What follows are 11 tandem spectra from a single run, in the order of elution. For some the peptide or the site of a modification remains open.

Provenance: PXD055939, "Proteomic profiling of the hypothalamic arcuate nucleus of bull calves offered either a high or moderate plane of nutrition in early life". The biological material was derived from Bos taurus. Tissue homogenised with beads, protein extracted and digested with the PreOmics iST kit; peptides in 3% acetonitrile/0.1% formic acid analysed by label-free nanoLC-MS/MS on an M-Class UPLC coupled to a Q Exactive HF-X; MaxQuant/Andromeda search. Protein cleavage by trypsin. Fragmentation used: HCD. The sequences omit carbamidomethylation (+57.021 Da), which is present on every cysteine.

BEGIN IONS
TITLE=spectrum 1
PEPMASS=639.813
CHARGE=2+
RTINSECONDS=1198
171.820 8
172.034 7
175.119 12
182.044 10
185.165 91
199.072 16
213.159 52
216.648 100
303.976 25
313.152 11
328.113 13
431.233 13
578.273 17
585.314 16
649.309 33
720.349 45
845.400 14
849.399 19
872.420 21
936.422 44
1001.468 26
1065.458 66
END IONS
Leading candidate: LVESEAAM(ox)QQR via the M+1 peak, 0.99
Organism: Bos taurus
Peak identities: {"a2": 185.165, "y9": 1065.458, "b2": 213.159, "y6": 720.349, "y8": 936.422, "y5": 649.309, "y9-64": 1001.468, "y8-64": 872.420, "y7": 849.399, "y4": 578.273, "y5-64": 585.314, "y3": 431.233, "y1": 175.119}

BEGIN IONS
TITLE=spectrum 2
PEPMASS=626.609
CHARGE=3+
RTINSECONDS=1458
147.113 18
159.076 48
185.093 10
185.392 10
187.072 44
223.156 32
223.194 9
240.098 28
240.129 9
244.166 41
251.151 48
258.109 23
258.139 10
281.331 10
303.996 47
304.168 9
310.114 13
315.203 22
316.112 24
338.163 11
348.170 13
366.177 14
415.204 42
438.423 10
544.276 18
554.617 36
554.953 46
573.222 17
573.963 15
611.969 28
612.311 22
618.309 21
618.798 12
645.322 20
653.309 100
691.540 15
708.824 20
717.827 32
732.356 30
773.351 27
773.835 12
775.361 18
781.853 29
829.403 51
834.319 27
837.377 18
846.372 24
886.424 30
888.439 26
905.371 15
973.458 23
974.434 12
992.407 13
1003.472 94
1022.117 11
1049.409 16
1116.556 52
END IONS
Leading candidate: unassigned

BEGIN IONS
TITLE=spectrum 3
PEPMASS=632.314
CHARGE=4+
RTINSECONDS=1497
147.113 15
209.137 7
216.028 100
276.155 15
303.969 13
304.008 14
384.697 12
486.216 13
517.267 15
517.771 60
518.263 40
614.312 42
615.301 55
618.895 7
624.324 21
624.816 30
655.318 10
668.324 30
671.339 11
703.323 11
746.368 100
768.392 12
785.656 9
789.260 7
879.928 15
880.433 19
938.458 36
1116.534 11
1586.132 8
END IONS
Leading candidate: GPRGETGPAGRP(ox)GEVGPP(ox)GPP(ox)GPAGEK, 0.20; else GPRGETGPAGRP(ox)GEVGPP(ox)GPPGP(ox)AGEK, 0.15
Peak identities for the leading candidate: {"b16^2": 746.368, "y11^2": 518.263, "y10": 938.458, "b14^2": 668.324, "b10": 880.433, "y1": 147.113, "y2": 276.155, "b19^2": 879.928, "y8^2": 384.697, "y8": 768.392, "y7": 671.339, "b7": 655.318}

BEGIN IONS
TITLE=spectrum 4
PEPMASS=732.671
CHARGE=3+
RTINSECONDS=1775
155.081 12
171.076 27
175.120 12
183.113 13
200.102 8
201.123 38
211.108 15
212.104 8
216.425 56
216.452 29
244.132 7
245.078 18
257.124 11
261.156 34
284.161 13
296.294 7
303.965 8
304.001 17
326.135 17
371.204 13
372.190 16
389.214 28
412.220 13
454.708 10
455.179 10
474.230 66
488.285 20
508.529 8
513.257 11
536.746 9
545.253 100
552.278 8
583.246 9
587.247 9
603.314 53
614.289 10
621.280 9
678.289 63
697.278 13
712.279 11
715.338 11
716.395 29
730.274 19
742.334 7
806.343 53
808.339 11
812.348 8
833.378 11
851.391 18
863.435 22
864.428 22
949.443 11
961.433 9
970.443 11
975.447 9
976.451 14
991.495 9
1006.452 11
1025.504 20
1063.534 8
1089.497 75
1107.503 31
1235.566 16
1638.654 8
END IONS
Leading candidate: GAAGPP(ox)GPP(ox)GSAGTP(ox)GLQGM(ox)P(ox)GER, 0.30
Peak identities: {"y10^2": 545.253, "y10": 1089.497, "y4": 474.230, "y6": 678.289, "y7": 806.343, "b14": 1107.503, "y10-64": 1025.504, "y9": 976.451, "internal P(ox)GL": 284.161, "internal P(ox)GLQ": 412.220, "y1": 175.120, "y20^2": 970.443, "y10-64^2": 513.257, "b12": 949.443, "b13": 1006.452, "b4": 257.124, "y6-64": 614.289, "y20-18^2": 961.433, "b3": 200.102}

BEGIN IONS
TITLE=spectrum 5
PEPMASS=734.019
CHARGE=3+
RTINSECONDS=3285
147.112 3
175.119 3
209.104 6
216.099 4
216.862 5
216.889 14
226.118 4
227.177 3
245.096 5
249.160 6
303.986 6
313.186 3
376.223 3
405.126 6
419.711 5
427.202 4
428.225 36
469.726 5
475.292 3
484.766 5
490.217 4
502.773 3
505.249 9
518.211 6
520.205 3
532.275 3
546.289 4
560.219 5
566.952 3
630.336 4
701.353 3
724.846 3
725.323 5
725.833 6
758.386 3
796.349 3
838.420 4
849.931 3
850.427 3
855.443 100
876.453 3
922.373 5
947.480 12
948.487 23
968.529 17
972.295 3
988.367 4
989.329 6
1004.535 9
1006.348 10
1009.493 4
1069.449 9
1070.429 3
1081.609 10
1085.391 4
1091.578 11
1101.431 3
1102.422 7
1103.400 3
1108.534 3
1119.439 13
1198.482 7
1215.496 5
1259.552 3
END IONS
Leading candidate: NTNDAN(deam)SCQIIIPQNQVNR, 0.45; else NTN(deam)DANSCQIIIPQNQVNR, 0.35; else NTNDANSCQ(deam)IIIPQNQVNR, 0.05
Peak identities for the leading candidate: {"y7": 855.443, "y7^2": 428.225, "y8": 968.529, "b10": 1119.439, "y9": 1081.609, "b9": 1006.348, "b10-17": 1102.422, "b9-17": 989.329, "b11-17": 1215.496, "y7-17^2": 419.711, "y8^2": 484.766, "y5": 630.336, "internal PQ": 226.118, "b2": 216.099, "y7-17": 838.420, "b10-18": 1101.431, "y6": 758.386, "y1": 175.119, "internal II": 227.177}

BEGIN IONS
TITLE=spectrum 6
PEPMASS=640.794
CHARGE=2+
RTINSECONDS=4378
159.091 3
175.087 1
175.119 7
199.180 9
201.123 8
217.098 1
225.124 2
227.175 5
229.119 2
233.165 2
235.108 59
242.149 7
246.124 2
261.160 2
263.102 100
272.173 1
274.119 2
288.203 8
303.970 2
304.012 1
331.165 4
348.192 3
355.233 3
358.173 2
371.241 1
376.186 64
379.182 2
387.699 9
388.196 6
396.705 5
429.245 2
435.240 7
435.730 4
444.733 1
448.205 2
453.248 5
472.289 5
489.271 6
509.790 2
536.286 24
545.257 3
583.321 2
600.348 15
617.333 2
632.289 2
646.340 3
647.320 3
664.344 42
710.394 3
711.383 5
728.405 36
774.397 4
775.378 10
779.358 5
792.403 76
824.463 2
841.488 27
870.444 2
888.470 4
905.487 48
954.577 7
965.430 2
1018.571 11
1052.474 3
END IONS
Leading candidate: unidentified

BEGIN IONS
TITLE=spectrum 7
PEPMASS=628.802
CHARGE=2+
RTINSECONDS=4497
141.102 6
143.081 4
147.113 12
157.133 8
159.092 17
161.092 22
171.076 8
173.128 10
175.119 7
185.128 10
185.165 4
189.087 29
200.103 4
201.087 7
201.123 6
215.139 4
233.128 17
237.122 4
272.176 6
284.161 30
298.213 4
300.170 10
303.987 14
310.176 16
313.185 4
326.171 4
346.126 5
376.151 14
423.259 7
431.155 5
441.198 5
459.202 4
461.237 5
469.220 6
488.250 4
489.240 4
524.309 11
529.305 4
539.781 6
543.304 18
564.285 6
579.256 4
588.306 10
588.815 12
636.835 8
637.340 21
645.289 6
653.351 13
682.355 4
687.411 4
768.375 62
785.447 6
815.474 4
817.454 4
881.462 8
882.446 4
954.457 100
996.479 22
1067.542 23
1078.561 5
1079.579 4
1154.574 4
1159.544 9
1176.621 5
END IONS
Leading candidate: PYDIMAEVYR, 0.99
Organism: Bos taurus
Peak identities: {"y6": 768.375, "y8": 996.479, "y5": 637.340, "a2": 233.128, "b3": 376.151, "y9": 1159.544, "y7": 881.462, "y1": 175.119, "a4": 461.237, "b4": 489.240}

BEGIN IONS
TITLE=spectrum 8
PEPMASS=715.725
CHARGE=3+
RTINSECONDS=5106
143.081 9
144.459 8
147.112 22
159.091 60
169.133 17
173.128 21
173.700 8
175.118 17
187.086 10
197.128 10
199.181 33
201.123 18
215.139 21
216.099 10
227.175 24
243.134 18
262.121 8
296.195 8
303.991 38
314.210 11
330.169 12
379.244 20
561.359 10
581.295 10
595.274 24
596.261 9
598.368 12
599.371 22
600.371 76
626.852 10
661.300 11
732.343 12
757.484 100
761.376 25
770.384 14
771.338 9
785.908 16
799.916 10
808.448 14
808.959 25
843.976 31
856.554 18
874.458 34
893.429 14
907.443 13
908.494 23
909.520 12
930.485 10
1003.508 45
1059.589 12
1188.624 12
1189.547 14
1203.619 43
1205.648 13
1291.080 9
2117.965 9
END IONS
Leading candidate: AAWEAGRFGNEVVPVTITVK via the M+1 peak, 0.90
Organism: Bos taurus
Peak identities: {"y7": 757.484, "immonium W": 159.091, "y16^2": 843.976, "b11^2": 595.274, "y17^2": 908.494, "y1": 147.112, "y7^2": 379.244, "y8": 856.554, "b11": 1189.547, "y15^2": 808.448, "y5": 561.359, "b2": 143.081, "internal VVP": 296.195}

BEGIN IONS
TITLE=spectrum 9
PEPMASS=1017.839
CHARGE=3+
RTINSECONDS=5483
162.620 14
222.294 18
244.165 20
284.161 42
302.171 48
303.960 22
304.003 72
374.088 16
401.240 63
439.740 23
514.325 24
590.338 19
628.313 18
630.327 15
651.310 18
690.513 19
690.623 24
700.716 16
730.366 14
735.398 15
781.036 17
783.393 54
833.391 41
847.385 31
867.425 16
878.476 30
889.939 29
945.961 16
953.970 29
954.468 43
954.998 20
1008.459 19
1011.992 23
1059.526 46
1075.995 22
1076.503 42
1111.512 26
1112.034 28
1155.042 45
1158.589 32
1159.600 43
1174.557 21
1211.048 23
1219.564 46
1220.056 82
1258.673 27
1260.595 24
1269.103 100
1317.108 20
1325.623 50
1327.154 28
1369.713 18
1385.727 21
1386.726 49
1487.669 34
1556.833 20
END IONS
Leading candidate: TSLVIVESAEDQPQAFERLDEEAAFQK via the M+1 peak, 0.90
Organism: Bos taurus
Peak identities: {"y22^2": 1269.103, "y21^2 13C": 1220.056, "b4": 401.240, "y23^2": 1325.623, "b3": 302.171, "y21^2": 1219.564, "y20^2": 1155.042, "y16^2 13C": 954.468, "y18^2 13C": 1076.503, "b3-18": 284.161, "y15^2": 889.939, "y16^2": 953.970, "y19^2": 1111.512, "b5": 514.325, "y22-17^2": 1260.595, "y21-17^2": 1211.048, "y18^2": 1075.995, "y23-17^2": 1317.108}

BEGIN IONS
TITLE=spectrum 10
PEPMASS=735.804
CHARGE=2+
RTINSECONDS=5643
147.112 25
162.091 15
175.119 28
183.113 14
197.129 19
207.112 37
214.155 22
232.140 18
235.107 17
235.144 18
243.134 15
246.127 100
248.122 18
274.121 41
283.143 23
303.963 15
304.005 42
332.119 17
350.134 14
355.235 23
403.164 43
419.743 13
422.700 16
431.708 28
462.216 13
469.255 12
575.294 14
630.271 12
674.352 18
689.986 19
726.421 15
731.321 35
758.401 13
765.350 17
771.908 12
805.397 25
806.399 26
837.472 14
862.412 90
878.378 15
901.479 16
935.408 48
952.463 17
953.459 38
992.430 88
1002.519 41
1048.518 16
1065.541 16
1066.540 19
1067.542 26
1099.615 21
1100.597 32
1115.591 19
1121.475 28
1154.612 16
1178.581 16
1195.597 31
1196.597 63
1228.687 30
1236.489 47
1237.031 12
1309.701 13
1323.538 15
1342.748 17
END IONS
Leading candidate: no reliable match

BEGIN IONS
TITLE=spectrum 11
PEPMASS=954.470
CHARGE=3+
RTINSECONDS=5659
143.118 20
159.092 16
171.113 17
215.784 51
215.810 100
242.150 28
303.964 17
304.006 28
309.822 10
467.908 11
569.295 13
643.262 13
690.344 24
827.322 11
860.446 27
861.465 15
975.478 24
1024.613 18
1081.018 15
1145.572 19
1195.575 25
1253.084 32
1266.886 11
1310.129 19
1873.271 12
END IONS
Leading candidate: GLALDTETELERQDEALDGITEAVDR via the M+2 peak, 0.90
Organism: Bos taurus
Peak identities: {"y22^2": 1253.084, "b3": 242.150, "y8": 860.446, "y21^2": 1195.575, "y9": 975.478, "y6": 690.344, "a2": 143.118, "b2": 171.113}